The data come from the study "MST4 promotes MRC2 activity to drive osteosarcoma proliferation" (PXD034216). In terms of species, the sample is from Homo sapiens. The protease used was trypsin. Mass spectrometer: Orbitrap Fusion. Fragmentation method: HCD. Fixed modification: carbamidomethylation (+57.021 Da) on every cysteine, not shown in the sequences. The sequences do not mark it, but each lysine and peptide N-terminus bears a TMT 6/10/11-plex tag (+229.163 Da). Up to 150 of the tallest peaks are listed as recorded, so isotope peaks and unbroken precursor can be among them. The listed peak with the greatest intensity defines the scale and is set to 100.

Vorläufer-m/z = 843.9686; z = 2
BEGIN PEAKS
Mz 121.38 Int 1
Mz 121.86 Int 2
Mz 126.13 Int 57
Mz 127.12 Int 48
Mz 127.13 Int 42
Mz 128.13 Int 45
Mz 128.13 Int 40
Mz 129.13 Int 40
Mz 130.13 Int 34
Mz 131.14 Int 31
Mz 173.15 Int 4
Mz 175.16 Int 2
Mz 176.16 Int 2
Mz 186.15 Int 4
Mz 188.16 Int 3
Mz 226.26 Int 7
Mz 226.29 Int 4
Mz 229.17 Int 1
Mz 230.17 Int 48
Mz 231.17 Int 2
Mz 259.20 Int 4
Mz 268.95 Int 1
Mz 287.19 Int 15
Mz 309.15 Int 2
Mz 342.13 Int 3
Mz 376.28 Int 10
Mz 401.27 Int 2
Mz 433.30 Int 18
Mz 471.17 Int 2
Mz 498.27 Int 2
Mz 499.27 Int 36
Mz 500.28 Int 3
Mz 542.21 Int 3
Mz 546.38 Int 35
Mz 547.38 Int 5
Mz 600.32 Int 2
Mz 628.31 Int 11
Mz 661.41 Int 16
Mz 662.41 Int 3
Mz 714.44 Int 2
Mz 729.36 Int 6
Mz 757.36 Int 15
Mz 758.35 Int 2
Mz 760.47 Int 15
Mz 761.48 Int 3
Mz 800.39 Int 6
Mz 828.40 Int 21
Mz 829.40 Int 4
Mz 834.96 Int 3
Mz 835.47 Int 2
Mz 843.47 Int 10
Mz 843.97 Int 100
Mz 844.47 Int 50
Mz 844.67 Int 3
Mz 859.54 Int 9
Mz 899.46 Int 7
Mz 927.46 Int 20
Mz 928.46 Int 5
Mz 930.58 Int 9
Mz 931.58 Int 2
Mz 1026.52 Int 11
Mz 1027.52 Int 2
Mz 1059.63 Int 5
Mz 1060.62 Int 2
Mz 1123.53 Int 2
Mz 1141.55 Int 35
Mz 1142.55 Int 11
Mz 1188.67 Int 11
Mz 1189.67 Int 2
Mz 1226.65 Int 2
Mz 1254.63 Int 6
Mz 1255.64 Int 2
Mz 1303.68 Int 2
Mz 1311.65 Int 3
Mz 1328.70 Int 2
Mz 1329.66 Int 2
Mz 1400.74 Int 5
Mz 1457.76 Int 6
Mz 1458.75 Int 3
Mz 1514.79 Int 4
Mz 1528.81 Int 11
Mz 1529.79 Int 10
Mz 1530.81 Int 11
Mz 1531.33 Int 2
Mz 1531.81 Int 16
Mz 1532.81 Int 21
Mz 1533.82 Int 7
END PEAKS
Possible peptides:
1) GPDEEAVVDLGK [very high]
PTMs: only the fixed ones
Chemical formula: C68[13C]8H125N15[15N]2O25
Calculated mass: 1685.9242 Da
Matched intensity: 84%
Backbone bonds with an ion: 11 of 11
Stretches of unproven order: none
Peak labels:
| m/z | ion |
|---|---|
| 126.13 | tag reporter |
| 127.12 | tag reporter |
| 127.13 | tag reporter |
| 128.13 | tag reporter |
| 128.13 | tag reporter |
| 129.13 | tag reporter |
| 130.13 | tag reporter |
| 131.14 | tag reporter |
| 230.17 | cleaved tag |
| 231.17 | cleaved tag isotope |
| 259.20 | a1 |
| 287.19 | b1 |
| 342.13 | int(PDE) |
| 376.28 | y1 |
| 433.30 | y2 |
| 471.17 | int(PDEE) |
| 499.27 | b3 |
| 500.28 | b3 isotope |
| 546.38 | y3 |
| 547.38 | y3 isotope |
| 628.31 | b4 |
| 661.41 | y4 |
| 662.41 | y4 isotope |
| 729.36 | a5 |
| 757.36 | b5 |
| 758.35 | b5 isotope |
| 760.47 | y5 |
| 761.48 | y5 isotope |
| 800.39 | a6 |
| 828.40 | b6 |
| 829.40 | b6 isotope |
| 834.96 | precursor-H2O 2+ |
| 835.47 | precursor-H2O 2+ isotope |
| 843.97 | precursor 2+ |
| 844.47 | precursor 2+ isotope |
| 859.54 | y6 |
| 927.46 | b7 |
| 928.46 | b7 isotope |
| 930.58 | y7 |
| 931.58 | y7 isotope |
| 1026.52 | b8 |
| 1059.63 | y8 |
| 1123.53 | b9-H2O |
| 1141.55 | b9 |
| 1188.67 | y9 |
| 1189.67 | y9 isotope |
| 1226.65 | a10 |
| 1254.63 | b10 |
| 1255.64 | b10 isotope |
| 1303.68 | y10 |
| 1311.65 | b11 |
| 1400.74 | y11 |